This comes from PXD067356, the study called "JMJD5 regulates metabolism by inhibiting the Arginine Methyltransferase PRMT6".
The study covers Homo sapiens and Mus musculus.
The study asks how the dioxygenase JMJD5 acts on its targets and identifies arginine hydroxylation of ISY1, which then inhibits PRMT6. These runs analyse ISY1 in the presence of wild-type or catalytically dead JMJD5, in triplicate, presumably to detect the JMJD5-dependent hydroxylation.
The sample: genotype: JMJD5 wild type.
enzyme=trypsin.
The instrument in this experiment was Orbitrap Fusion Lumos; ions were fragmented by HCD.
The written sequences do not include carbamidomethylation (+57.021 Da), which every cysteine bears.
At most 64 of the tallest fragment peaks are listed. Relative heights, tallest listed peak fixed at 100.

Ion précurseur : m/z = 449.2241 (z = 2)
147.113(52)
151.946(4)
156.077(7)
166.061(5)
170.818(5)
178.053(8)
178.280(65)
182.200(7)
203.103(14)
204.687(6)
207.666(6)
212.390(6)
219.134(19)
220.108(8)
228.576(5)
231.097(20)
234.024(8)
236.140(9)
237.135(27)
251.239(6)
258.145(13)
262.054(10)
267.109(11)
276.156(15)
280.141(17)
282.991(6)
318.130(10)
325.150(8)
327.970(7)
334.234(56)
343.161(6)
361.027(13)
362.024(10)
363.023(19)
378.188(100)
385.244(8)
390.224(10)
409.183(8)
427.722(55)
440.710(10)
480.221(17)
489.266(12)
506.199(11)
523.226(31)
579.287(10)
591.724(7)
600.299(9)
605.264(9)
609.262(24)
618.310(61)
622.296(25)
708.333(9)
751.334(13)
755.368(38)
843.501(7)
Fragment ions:
| m/z | ion |
|---|---|
| 147.113 | y1 |
| 276.156 | y2 |
| 489.266 | y4 |
| 618.310 | y5 |
| 755.368 | y6 |
| 378.188 | y6^2+ |
| 280.141 | b2 |
| 409.183 | b3 |
| 523.226 | b4 |
| 622.296 | b5 |
| 751.334 | b6 |
| 258.145 | y2-H2O |
| 600.299 | y5-H2O |
| 506.199 | b4-NH3 |
| 605.264 | b5-NH3 |
| 440.710 | prec-NH3^2+ |
| 267.109 | int(HE) |
| 325.150 | int(ENV-H2O) |
| 343.161 | int(ENV) |
| 480.221 | int(HENV) |
Top hit: (carb)-VHENVEK
Confidence in the match: 85%
Competing matches: something unlisted, 15%
Mods: carbamylation on the N-terminus
Calculated mass: 896.4352 Da
Intensity explained: 49%
Source protein: Breast cancer type 2 susceptibility protein (BRCA2, P51587)
Residues: 1639-1645
Precursor neutral mass: 896.434 Da